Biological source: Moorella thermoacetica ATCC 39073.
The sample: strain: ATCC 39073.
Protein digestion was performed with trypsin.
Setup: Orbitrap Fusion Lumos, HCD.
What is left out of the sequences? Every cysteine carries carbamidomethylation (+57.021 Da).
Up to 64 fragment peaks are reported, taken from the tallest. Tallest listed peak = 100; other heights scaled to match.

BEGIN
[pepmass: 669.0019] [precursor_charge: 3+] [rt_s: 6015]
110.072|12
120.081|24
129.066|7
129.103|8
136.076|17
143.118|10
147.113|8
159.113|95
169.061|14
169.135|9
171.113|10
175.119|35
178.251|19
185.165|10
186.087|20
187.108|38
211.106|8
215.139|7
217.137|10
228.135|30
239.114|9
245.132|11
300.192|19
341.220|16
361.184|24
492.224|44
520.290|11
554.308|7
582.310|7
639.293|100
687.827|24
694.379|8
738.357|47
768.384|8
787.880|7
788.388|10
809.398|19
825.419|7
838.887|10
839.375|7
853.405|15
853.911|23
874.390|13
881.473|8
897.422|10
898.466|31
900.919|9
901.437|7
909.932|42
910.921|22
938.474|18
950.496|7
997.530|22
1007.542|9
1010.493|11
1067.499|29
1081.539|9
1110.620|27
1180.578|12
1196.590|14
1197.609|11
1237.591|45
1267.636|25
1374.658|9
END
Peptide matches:
  SVLMVTHGIEEAVFMADR [99%]
Modified residues: none
Formula: C87H141N23O27S2
Explained intensity: 60%
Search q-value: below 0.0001
Order not shown by the fragments: S1-V2, V5-T6, A16-D17
Fragment assignments:
639.293: y5
159.113: a2
738.357: y6
1237.591: y11
492.224: y4
187.108: b2
175.119: y1
1067.499: y9
1267.636: b12
361.184: y3
687.827: y12++
120.081: Imm-F
853.911: y15++ M+1
809.398: y7
300.192: b3
853.405: y15++
1196.590: b11
110.072: Imm-H
1180.578: y10
245.132: int(LM)
217.137: int(LM-CO)
788.388: y14++ M+1
171.113: int(GI)
143.118: int(GI-CO)
239.114: int(TH)
1374.658: y12
901.437: y16-NH3++
825.419: b8
787.880: y14++
Probably co-isolated: VQLVGFGTFEIK, 2+, precursor 669.38. Ions: y1 147.113, b2 228.135, b3 341.220, y6 694.379, y8 898.466, y9 997.530, y10 1110.620